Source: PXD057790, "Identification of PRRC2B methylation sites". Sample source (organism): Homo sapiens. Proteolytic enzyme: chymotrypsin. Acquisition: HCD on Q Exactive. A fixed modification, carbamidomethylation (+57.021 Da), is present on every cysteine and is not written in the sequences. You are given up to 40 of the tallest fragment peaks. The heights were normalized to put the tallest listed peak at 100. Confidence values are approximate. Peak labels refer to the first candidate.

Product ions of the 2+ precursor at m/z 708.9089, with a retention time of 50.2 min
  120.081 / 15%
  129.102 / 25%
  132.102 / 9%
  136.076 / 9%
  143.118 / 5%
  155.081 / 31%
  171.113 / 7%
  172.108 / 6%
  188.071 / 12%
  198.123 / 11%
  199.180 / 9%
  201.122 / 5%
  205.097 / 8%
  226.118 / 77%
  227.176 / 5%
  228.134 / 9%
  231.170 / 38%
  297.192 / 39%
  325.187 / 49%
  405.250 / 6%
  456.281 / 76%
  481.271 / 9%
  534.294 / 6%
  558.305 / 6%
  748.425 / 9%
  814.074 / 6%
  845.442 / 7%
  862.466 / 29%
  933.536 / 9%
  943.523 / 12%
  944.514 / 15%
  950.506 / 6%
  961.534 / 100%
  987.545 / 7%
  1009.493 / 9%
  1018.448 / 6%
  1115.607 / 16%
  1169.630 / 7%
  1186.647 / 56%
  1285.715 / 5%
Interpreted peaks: 132.102 [y1 +L]; 231.170 [y2 +V]; 456.281 [y5 +PGA]; 405.250 [b3 +KYI]; 534.294 [b4 +E]; 748.425 [b6 +TL]; 862.466 [b7 +N]; 961.534 [b8 +V]; 481.271 [b8^2]; 1115.607 [b10 +PG]; 558.305 [b10^2]; 1186.647 [b11 +A]; 1285.715 [b12 +V]; 845.442 [b7-NH3]; 943.523 [b8-H2O]; 944.514 [b8-NH3]; 1169.630 [b11-NH3]; 933.536 [a8]; 143.118 [internal AV-CO]; 155.081 [internal PG]; 171.113 [internal AV]; 226.118 [internal PGA]; 228.134 [internal LN]; 325.187 [internal VPGA]; 136.076 [imm(Y)]
Candidates, best first:
1. KYIETLNVPGAVL	99%
Modified residues: none | Elemental formula: C66H109N15O19 | Monoisotopic mass: 1415.8024 Da | Backbone bonds with an ion: 8 of 12 | Protein match: ATP-dependent RNA helicase A (DHX9, Q08211) | Position in protein: 642-654 | Measured neutral mass: 1415.803 Da